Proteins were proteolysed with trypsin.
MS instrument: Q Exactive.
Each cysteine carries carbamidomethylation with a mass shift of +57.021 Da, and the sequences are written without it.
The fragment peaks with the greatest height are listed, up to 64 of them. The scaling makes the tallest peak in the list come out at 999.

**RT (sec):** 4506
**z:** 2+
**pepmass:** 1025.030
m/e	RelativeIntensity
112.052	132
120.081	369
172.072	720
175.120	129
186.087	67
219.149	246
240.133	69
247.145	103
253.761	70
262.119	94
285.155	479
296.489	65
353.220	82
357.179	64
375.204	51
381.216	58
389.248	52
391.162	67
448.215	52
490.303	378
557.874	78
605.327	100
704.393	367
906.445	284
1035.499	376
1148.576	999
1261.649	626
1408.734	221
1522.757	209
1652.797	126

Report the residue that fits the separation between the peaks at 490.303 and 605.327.
The gap is 115.024, which matches aspartate (D), residue mass 115.027.

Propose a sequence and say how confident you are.
GNLLENFILESDVDTITR
Posterior probability: 99%

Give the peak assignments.
ion	m/z
y10	1148.58
b2	172.07
y11	1261.65
b3	285.16
y4	490.30
y9	1035.50
imm F	120.08
y6	704.39
y8	906.45
y12	1408.73
y13	1522.76
y1	175.12
y5	605.33
internal NF	262.12
internal ENF	391.16
internal LEN	357.18
b4-NH3	381.22
y3	389.25
internal NFI	375.20

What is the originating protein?
Transcription elongation factor GreA (greA, S5ZYJ4, Treponema pedis), residues 673 to 690.